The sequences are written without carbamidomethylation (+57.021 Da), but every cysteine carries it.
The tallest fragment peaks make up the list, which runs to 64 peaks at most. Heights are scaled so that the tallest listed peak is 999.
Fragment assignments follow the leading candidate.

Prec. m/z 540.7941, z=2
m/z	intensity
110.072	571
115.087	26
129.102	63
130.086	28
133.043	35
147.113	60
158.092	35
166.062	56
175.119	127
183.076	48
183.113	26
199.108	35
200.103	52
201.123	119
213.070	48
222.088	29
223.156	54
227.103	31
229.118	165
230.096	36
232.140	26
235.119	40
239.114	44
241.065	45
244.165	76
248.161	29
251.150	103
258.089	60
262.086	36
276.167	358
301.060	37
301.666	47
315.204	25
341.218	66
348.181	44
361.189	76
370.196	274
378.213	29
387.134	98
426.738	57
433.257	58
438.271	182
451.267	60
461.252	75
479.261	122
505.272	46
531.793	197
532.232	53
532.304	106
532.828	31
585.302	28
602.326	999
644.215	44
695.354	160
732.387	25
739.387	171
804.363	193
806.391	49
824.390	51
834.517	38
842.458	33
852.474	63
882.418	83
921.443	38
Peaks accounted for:
175.119 → y1+
505.272 → y5+
602.326 → y6+
301.666 → y6++
739.387 → y7+
370.196 → y7++
852.474 → y8+
426.738 → y8++
229.118 → b2+
479.261 → b4+
158.092 → y1-NH3+
585.302 → y6-NH3+
361.189 → y7-H2O++
461.252 → b4-H2O+
201.123 → a2+
451.267 → a4+
531.793 → precursor-H2O++
199.108 → int. PT
223.156 → int. IH-CO
235.119 → int. HP
251.150 → int. IH
110.072 → immonium H
Match: EVIHPTAASR
Probability correct: 99%
PTMs: none; Protein: NADH-quinone oxidoreductase subunit H (nuoH, Q2SZM8); Location: 81-90; Observed mass: 1079.574 Da

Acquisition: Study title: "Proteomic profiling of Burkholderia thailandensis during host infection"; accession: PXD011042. Species listed for the study: Homo sapiens and Burkholderia thailandensis. Sample details: extract: total lysate (input); fraction: gel band 9. Digest: trypsin. Note that the instrument was Q Exactive.